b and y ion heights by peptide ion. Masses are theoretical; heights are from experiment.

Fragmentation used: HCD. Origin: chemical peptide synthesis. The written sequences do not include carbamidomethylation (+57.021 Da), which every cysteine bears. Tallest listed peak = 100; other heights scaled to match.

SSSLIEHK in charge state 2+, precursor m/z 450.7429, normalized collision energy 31
147.113, int 22.0 <y1> / 175.071, int 64.0 <b2> /
262.103, int 14.0 <b3> / 263.653, int 1.0 <y4++> /
284.172, int 76.0 <y2> / 320.195, int 10.0 <y5++> /
363.711, int 33.0 <y6++> / 375.187, int 6.0 <b4> /
407.227, int 28.0 <y7++> / 413.214, int 41.0 <y3> /
526.298, int 88.0 <y4> / 639.382, int 48.0 <y5> /
726.414, int 100.0 <y6> / 754.373, int 2.0 <b7> /
813.446, int 15.0 <y7>

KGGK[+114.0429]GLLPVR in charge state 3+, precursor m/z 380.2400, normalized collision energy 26
175.119, int 7.0 <y1> / 186.124, int 18.0 <b2> /
242.666, int 4.0 <y4++> / 243.145, int 2.0 <b3> /
274.187, int 3.0 <y2> / 328.198, int 5.0 <b6++> /
371.240, int 100.0 <y3> / 384.740, int 3.0 <b7++> /
484.324, int 12.0 <y4> / 542.305, int 1.0 <b5> /
654.430, int 2.0 <y6> / 655.389, int 10.0 <b6> /
768.473, int 2.0 <b7>

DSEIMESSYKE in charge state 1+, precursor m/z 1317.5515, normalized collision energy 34
203.066, int 8.0 <b2> / 276.155, int 50.0 <y2> /
332.109, int 100.0 <b3> / 439.219, int 17.0 <y3> /
445.193, int 87.0 <b4> / 526.251, int 20.0 <y4> /
576.233, int 32.0 <b5> / 613.283, int 48.0 <y5> /
705.276, int 32.0 <b6> / 742.325, int 20.0 <y6> /
792.308, int 6.0 <b7> / 873.366, int 27.0 <y7> /
879.340, int 3.0 <b8> / 986.450, int 10.0 <y8> /
1202.525, int 6.0 <y10>

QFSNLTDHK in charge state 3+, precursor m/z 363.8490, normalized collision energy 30
142.589, int 5.4 <y2++> / 147.113, int 25.7 <y1> /
250.627, int 9.5 <y4++> / 276.134, int 13.5 <b2> /
284.172, int 100.0 <y2> / 307.169, int 6.8 <y5++> /
399.199, int 55.4 <y3> / 407.706, int 12.2 <y7++> /
477.209, int 8.1 <b4> / 500.246, int 94.6 <y4> /
613.330, int 35.1 <y5> / 727.373, int 6.8 <y6> /
814.405, int 5.4 <y7>

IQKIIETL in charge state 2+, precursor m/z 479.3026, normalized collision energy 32
132.102, int 100.0 <y1> / 233.150, int 89.0 <y2> /
242.150, int 51.0 <b2> / 362.192, int 4.0 <y3> /
370.245, int 46.0 <b3> / 413.755, int 5.0 <b7++> /
483.329, int 53.0 <b4> / 596.413, int 11.0 <b5> /
716.455, int 61.0 <y6> / 725.456, int 19.0 <b6> /
826.503, int 33.0 <b7> / 844.514, int 29.0 <y7>

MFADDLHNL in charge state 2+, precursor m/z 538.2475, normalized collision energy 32
132.102, int 6.0 <y1> / 246.145, int 7.0 <y2> /
279.116, int 49.0 <b2> / 350.153, int 9.0 <b3> /
383.204, int 76.0 <y3> / 465.180, int 1.0 <b4> /
472.727, int 4.0 <y8++> / 496.288, int 24.0 <y4> /
580.207, int 2.0 <b5> / 611.315, int 16.0 <y5> /
726.342, int 34.0 <y6> / 797.379, int 100.0 <y7> /
830.350, int 1.0 <b7> / 944.447, int 42.0 <y8>

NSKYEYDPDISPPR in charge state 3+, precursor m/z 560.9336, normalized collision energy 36
175.119, int 19.0 <y1> / 185.116, int 4.0 <y3++> /
202.082, int 4.0 <b2> / 272.172, int 12.0 <y2> /
330.177, int 6.0 <b3> / 369.224, int 48.0 <y3> /
391.214, int 11.0 <y7++> / 456.257, int 100.0 <y4> /
493.241, int 12.0 <b4> / 569.341, int 60.0 <y5> /
622.283, int 15.0 <b5> / 684.367, int 39.0 <y6> /
781.420, int 31.0 <y7> / 785.346, int 6.0 <b6> /
900.373, int 16.0 <b7> / 1112.453, int 9.0 <b9>

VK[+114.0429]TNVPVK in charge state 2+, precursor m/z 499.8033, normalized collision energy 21
147.113, int 14.0 <y1> / 246.181, int 2.0 <y2> /
342.214, int 28.0 <b2> / 343.234, int 51.0 <y3> /
377.216, int 4.0 <b6++> / 442.302, int 3.0 <y4> /
450.269, int 34.0 <y7++> / 556.345, int 9.0 <y5> /
557.304, int 4.0 <b4> / 656.373, int 39.0 <b5> /
657.393, int 100.0 <y6> / 753.425, int 2.0 <b6> /
852.494, int 16.0 <b7> / 899.531, int 9.0 <y7>

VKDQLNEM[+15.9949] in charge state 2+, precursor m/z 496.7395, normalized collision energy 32
166.053, int 100.0 <y1> / 228.171, int 15.0 <b2> /
295.096, int 18.0 <y2> / 343.198, int 24.0 <b3> /
409.139, int 16.0 <y3> / 471.256, int 9.0 <b4> /
522.223, int 4.0 <y4> / 584.340, int 11.0 <b5> /
698.383, int 10.0 <b6> / 827.426, int 9.0 <b7> /
893.403, int 12.0 <y7>

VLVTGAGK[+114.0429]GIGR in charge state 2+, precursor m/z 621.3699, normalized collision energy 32
175.119, int 6.0 <y1> / 213.160, int 66.0 <b2> /
232.140, int 9.0 <y2> / 312.228, int 8.0 <b3> /
351.206, int 3.0 <y6++> / 386.725, int 3.0 <y7++> /
402.246, int 15.0 <y4> / 413.276, int 2.0 <b4> /
415.236, int 5.0 <y8++> / 465.759, int 17.0 <y9++> /
515.294, int 9.0 <y10++> / 571.836, int 3.0 <y11++> /
644.384, int 4.0 <y5> / 701.405, int 28.0 <y6> /
772.442, int 17.0 <y7> / 829.464, int 57.0 <y8> /
930.512, int 100.0 <y9> / 1029.580, int 57.0 <y10>

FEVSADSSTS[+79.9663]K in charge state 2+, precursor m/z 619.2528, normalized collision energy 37
147.113, int 21.0 <y1> / 277.118, int 100.0 <b2> /
376.187, int 6.0 <b3> / 704.250, int 5.0 <y6> /
862.319, int 15.0 <y8> / 961.387, int 9.0 <y9>

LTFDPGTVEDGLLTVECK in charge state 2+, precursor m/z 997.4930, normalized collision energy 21
147.113, int 4.0 <y1> / 215.139, int 8.0 <b2> /
307.143, int 6.0 <y2> / 362.207, int 3.0 <b3> /
436.186, int 15.0 <y3> / 477.234, int 32.0 <b4> /
535.254, int 8.0 <y4> / 631.309, int 2.0 <b6> /
636.302, int 13.0 <y5> / 732.356, int 9.0 <b7> /
749.386, int 6.0 <y6> / 759.379, int 100.0 <y14++> /
816.893, int 19.0 <y15++> / 831.425, int 15.0 <b8> /
890.427, int 20.0 <y16++> / 919.492, int 7.0 <y8> /
940.951, int 3.0 <y17++> / 960.467, int 6.0 <b9> /
1034.519, int 7.0 <y9> / 1075.494, int 4.0 <b10> /
1163.561, int 21.0 <y10> / 1245.600, int 6.0 <b12> /
1262.630, int 13.0 <y11> / 1358.684, int 3.0 <b13> /
1363.677, int 4.0 <y12> / 1517.752, int 38.0 <y14> /
1558.800, int 3.0 <b15> / 1632.779, int 6.0 <y15> /
1779.847, int 3.0 <y16>

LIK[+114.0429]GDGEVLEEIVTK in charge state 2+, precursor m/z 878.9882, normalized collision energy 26
147.113, int 2.0 <y1> / 227.175, int 4.0 <b2> /
248.160, int 9.0 <y2> / 347.229, int 6.0 <y3> /
460.313, int 4.0 <y4> / 469.313, int 26.0 <b3> /
526.335, int 2.0 <b4> / 589.356, int 4.0 <y5> /
641.362, int 5.0 <b5> / 649.335, int 3.0 <b11++> /
698.383, int 1.0 <b6> / 705.877, int 1.0 <b12++> /
718.398, int 6.0 <y6> / 765.904, int 100.0 <y13++> /
822.446, int 17.0 <y14++> / 827.426, int 5.0 <b7> /
831.482, int 9.0 <y7> / 926.494, int 4.0 <b8> /
930.551, int 7.0 <y8> / 1039.578, int 3.0 <b9> /
1059.593, int 2.0 <y9> / 1116.615, int 11.0 <y10> /
1168.621, int 3.0 <b10> / 1231.642, int 8.0 <y11> /
1288.663, int 51.0 <y12> / 1297.663, int 4.0 <b11> /
1410.747, int 3.0 <b12> / 1509.816, int 3.0 <b13> /
1530.801, int 7.0 <y13>